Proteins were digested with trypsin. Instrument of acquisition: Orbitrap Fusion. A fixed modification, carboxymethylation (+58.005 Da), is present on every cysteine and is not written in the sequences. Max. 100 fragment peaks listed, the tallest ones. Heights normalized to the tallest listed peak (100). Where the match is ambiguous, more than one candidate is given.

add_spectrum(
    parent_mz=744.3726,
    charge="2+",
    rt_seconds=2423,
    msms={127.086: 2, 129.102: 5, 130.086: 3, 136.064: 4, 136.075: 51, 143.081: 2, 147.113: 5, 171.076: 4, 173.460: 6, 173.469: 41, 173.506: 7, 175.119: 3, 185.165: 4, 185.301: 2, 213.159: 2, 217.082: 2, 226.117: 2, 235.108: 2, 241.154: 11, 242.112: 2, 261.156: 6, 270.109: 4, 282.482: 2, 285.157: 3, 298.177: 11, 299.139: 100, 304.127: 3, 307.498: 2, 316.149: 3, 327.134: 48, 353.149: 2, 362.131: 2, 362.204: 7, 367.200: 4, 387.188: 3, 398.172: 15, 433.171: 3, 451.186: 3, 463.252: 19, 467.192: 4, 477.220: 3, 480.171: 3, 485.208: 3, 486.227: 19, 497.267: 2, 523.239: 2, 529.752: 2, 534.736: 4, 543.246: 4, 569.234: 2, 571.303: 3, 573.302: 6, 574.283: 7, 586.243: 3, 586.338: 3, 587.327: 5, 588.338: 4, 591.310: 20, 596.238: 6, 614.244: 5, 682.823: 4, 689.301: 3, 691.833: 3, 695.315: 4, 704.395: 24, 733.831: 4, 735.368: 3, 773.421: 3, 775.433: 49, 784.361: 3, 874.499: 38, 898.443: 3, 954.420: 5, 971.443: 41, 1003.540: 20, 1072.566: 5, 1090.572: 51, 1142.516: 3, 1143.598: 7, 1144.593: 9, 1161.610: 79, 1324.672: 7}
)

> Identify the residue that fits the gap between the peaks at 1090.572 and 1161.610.
It works out to 71.038, which fits alanine (A) (residue mass 71.037).

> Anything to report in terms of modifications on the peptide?
Negative.

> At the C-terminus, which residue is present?
It is lysine (K).

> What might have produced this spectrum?
YYASEVAIQTTNK (secure)

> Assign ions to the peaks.
y1 +K 147.113 | y2 +N 261.156 | y3 +T 362.204 | y4 +T 463.252 | y5 +Q 591.310 | y6 +I 704.395 | y7 +A 775.433 | y8 +V 874.499 | y9 +E 1003.540 | y10 +S 1090.572 | y11 +A 1161.610 | y12 +Y 1324.672 | b2 +YY 327.134 | b3 +A 398.172 | b4 +S 485.208 | b5 +E 614.244 | y1-H2O 129.102 | y1-NH3 130.086 | y5-H2O 573.302 | y5-NH3 574.283 | y10-H2O 1072.566 | y11-H2O 1143.598 | y11-NH3 1144.593 | b4-H2O 467.192 | b5-H2O 596.238 | a2 299.139 | parent-H2O++ 735.368 | int SE 217.082 | int YA 235.108 | int SEV 316.149 | int ASEV 387.188 | int YASE 451.186 | Y immonium 136.075